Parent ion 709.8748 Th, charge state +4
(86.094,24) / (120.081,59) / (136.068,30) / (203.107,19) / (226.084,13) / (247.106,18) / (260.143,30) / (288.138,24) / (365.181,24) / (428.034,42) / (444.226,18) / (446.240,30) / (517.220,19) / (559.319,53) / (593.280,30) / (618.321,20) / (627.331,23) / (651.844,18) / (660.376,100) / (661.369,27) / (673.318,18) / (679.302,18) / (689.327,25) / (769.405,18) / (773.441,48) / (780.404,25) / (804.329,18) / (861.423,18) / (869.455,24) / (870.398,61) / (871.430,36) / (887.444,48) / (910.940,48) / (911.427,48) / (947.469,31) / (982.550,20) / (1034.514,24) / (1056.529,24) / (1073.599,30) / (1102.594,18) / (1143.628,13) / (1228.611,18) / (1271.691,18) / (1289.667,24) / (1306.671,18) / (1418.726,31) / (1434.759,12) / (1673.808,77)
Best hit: LTTLQDNTITTSLQYANGQITLNGQK
ID confidence: 90%
Also possible: none
Modified residues: none; Elemental formula: C121H202N34O44; Calculated mass: 2835.4614 Da; Precursor error: +3.1 ppm; Cleavages seen: 9 of 25; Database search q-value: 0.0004; Protein: Protein YdgA (ydgA, P77804); Position in protein: 451-476; Order not fixed by the main ion series: L1-T8, I9-S12, A16-Q19, N23-K26
Ion assignments: 86.094: Imm-L/I; 446.240: y4; 559.319: y5; 660.376: y6; 773.441: y7; 869.455: b8-H2O; 887.444: b8; 1143.628: y11; 1289.667: b12; 1306.671: y12; 1434.759: y13

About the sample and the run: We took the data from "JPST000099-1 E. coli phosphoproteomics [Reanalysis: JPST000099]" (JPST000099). Species of origin: Escherichia coli. Conditions of this sample: extract: phosphopeptide enrichment. The digest was prepared with trypsin. The mass spectrometer was TripleTOF 5600.